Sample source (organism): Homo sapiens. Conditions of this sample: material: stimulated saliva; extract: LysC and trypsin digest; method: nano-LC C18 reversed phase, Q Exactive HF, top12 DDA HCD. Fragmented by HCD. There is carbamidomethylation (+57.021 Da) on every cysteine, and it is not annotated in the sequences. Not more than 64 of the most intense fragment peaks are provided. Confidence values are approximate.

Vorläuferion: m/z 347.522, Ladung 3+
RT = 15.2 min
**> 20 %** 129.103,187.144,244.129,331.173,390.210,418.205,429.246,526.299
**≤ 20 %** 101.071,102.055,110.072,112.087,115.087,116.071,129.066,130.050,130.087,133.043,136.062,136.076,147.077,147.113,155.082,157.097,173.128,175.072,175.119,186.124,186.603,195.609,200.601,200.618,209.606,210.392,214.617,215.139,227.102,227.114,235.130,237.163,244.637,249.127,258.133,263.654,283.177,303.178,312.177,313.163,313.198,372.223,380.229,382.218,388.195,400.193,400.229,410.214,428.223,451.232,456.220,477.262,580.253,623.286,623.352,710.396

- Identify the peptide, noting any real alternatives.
  SSRSPPGKPQ (confidence 0.99)

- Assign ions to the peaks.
  y1 = 147.077, y2 = 244.129, y3 = 372.223, y4 = 429.246, y5 = 526.299, y5^2+ = 263.654, y6 = 623.352, y6^2+ = 312.177, y9^2+ = 477.262, b2 = 175.072, b3 = 331.173, b4 = 418.205, b4^2+ = 209.606, b5^2+ = 258.133, y1-18 = 129.066, y1-17 = 130.050, y2-17 = 227.102, b3-18 = 313.163, b4-18 = 400.193, b4-18^2+ = 200.601, b5-18^2+ = 249.127, b8-18^2+ = 390.210, a3 = 303.178, int PG = 155.082, int GK = 186.124, int PGK = 283.177, int PPGK = 380.229, int SRSP = 428.223, imm. Q = 101.071, imm. R-17 = 112.087

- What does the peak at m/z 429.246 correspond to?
  The peak at m/z 429.246 is y4: the last 4 residues (GKPQ), charge 1+.

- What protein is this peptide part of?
  Basic salivary proline-rich protein 2 (PRB2, P02812), residues 172 to 181.

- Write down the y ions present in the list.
  y1, y2, y3, y4, y5, y6 and y9.